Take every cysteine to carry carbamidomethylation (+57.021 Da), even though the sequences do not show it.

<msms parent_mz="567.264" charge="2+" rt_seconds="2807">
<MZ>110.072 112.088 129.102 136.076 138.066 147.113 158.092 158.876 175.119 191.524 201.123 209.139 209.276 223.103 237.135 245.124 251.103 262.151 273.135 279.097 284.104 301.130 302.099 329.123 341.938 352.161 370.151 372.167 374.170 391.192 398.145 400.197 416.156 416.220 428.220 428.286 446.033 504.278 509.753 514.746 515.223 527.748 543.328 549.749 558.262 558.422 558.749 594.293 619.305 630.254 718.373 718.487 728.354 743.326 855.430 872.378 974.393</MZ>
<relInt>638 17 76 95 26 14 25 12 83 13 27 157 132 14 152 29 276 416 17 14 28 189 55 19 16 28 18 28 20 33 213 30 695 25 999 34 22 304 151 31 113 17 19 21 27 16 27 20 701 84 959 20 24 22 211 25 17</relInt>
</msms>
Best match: DYHVDLESR - 99%
PTMs: none
Monoisotopic mass: 1132.5149 Da
Bonds covered: 8 of 8
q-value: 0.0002
Precursor neutral mass: 1132.513 Da
Order taken from the database: none
Fragment matches: immonium H 110.072, immonium R-NH3 112.088, immonium Y 136.076, y1-NH3 158.092, y1 175.119, int HV-CO 209.139, int HV 237.135, y2-NH3 245.124, a2 251.103, y2 262.151, int YH-CO 273.135, b2 279.097, int YH 301.130, int HVD 352.161, b6^2+ 372.167, y3-NH3 374.170, y3 391.192, b3-H2O 398.145, int YHV 400.197, b3 416.156, y7^2+ 428.220, y4 504.278, y8^2+ 509.753, b4 515.223, prec-H2O^2+ 558.262, prec-NH3^2+ 558.749, y5 619.305, b5 630.254, y6 718.373, y7 855.430, b7 872.378

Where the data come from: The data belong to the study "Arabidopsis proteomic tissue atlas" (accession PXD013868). Sample organism: Arabidopsis thaliana. The proteins had been digested by trypsin. The measurements used Q Exactive HF as the mass spectrometer and HCD for fragmentation.